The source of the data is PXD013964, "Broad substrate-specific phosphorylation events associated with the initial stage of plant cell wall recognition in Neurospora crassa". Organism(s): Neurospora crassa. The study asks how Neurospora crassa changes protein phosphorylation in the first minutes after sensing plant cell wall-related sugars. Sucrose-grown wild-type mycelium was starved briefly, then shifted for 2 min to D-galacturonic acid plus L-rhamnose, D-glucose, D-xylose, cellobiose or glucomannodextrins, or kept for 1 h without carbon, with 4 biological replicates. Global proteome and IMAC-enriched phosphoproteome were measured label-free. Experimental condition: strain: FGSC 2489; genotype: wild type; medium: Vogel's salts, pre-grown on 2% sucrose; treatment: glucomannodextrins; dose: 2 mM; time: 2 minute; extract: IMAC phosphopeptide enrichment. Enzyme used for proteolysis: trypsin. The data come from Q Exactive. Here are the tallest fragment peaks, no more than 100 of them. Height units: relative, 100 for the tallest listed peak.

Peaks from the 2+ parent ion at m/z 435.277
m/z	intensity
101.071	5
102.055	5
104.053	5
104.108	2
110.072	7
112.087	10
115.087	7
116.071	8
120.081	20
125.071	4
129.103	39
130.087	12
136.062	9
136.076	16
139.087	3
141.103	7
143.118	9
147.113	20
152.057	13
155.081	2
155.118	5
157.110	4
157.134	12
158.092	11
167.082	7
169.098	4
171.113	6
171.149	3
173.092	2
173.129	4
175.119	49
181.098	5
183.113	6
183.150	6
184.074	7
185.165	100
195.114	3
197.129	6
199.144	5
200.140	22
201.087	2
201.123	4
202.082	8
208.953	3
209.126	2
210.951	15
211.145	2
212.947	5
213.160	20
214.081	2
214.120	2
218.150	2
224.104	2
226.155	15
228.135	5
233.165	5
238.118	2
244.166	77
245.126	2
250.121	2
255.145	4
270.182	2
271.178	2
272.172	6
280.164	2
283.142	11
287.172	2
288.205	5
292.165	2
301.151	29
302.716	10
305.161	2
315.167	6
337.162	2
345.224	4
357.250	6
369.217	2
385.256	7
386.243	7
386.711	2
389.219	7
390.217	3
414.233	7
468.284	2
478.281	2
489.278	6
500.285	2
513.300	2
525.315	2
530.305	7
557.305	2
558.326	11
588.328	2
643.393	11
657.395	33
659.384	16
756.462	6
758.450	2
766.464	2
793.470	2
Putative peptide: IVVSNLPK
Reliability: firm, 99%
Not ruled out: none
PTMs: none | Chemical formula: C40H72N10O11 | Calculated mass: 868.5382 Da | From protein: RNA binding domain-containing protein (NCU01793, Q1K554) | Residues whose order the peaks leave open: S4-N5
Annotation: 129.103 -> y1-H2O | 130.087 -> y1-NH3 | 147.113 -> y1 | 185.165 -> a2 | 213.160 -> b2 | 226.155 -> y2-H2O | 244.166 -> y2 | 283.142 -> VSN-H2O internal | 301.151 -> VSN internal | 315.167 -> SNL internal | 357.250 -> y3 | 414.233 -> VSNL internal | 513.300 -> b5 | 558.326 -> y5 | 657.395 -> y6 | 756.462 -> y7